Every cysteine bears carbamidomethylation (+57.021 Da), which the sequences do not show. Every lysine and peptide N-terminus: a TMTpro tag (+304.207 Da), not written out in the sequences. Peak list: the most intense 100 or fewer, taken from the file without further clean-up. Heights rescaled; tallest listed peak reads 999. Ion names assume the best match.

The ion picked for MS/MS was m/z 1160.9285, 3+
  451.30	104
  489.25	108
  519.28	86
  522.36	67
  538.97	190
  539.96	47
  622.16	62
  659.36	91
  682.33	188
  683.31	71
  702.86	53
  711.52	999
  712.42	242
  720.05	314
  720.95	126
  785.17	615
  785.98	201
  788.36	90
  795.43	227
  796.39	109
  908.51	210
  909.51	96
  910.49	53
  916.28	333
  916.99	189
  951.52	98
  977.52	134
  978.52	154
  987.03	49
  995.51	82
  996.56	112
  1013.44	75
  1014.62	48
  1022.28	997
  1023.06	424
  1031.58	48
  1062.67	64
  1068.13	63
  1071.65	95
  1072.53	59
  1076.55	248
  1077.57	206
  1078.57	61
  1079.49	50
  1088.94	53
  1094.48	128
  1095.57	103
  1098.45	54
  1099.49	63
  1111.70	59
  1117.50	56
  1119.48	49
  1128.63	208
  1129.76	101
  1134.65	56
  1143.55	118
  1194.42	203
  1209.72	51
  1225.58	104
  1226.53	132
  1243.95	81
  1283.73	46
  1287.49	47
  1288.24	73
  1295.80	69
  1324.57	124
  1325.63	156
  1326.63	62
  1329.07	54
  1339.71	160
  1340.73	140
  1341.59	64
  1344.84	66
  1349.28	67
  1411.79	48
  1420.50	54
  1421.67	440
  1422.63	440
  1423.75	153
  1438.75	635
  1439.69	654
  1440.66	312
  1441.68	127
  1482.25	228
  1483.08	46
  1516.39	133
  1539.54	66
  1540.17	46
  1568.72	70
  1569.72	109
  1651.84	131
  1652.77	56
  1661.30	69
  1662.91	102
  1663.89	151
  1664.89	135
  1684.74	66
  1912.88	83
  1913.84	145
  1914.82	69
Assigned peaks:
y1 451.30
y2 522.36
y3 659.36
y4 788.36
y5 951.52
y6 1098.45
y8 1324.57
y9 1421.67
y9++ 711.52
y10 1568.72
y10++ 785.17
y12++ 916.28
y14++ 1022.28
y15++ 1071.65
y16++ 1128.63
y17++ 1194.42
y18++ 1243.95
b2 519.28
b3 682.33
b4 795.43
b5 908.51
b6 995.51
b7 1094.48
b8 1225.58
b9 1339.71
b10 1438.75
b10++ 720.05
b14 1912.88
b21++ 1411.79
y15-H2O++ 1062.67
b6-H2O 977.52
b7-H2O 1076.55
b3 M+1 683.31
b4 M+1 796.39
b5 M+1 909.51
b7-H2O M+1 1077.57
b7 M+1 1095.57
b9 M+1 1340.73
y9 M+1 1422.63
b10 M+1 1439.69
Top hit: VDYILSVMNVPDFDFPPEFYEHAK - 99%
Mods: only the fixed ones
Formula: C152[13C]14H240N30[15N]4O45S
Calculated mass: 3479.7609 Da
Precursor error: +0.8 ppm
Backbone bonds with an ion: 19 of 23
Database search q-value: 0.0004
Protein match: Guanine nucleotide-binding protein G(s) subunit alpha isoforms short (GNAS, P63092)
Location: 128-151
Taxon: Homo sapiens
Measured neutral mass: 3479.764 Da
Residues the ladder does not order: V1-D2, P11-D12, F13-D14, P17-E18

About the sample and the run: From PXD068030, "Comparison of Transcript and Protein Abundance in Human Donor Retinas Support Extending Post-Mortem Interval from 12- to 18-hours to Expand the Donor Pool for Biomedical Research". Species sampled: Homo sapiens. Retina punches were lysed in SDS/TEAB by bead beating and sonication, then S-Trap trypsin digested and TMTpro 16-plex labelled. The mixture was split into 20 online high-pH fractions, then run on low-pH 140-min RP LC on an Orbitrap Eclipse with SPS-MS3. Sample details: material: retina (macular punch inferior to fovea); mixed in multiplex: post-mortem interval 12 h and 18 h, 7 donors; fraction: high pH fraction 34% acetonitrile. Proteins were proteolysed with trypsin. Measured on Orbitrap Eclipse (CID). Fragment masses are of low resolution, good to about 0.5 m/z.